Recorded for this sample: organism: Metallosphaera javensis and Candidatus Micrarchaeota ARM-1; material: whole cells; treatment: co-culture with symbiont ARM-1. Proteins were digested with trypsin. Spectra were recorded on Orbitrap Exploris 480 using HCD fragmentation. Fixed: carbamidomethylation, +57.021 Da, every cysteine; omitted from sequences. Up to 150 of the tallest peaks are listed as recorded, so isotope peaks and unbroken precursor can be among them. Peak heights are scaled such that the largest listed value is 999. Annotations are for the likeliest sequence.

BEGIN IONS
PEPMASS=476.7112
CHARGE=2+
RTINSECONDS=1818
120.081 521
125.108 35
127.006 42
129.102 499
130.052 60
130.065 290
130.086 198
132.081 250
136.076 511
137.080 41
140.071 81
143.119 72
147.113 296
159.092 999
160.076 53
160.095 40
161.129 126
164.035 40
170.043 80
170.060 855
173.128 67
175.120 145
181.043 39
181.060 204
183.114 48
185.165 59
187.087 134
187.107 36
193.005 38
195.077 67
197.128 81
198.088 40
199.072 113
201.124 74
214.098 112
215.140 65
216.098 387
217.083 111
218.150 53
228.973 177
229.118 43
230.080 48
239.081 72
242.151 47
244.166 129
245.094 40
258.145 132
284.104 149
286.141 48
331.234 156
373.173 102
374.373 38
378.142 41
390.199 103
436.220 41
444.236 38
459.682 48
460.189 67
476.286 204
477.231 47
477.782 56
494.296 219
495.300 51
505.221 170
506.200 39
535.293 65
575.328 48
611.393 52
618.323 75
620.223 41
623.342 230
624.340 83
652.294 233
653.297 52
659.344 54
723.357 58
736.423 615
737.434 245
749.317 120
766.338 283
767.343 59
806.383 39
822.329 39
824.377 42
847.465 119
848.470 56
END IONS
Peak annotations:
147.113	y1
390.199	y3
505.221	y4
652.294	y5
766.338	y6
129.102	y1-H2O
130.086	y1-NH3
258.145	y2-H2O
373.173	y3-NH3
749.317	y6-NH3
284.104	b2-NH3
120.081	imm(F)
159.092	imm(W)
160.095	imm(W) isotope
653.297	y5 isotope
767.343	y6 isotope
Top hit: WNFDNEK (prob. 99%)
Calculated monoisotopic mass: 951.4086 Da
Precursor error: -0.8 ppm
Matched intensity: 33%
Order not fixed by the main ion series: N5-E6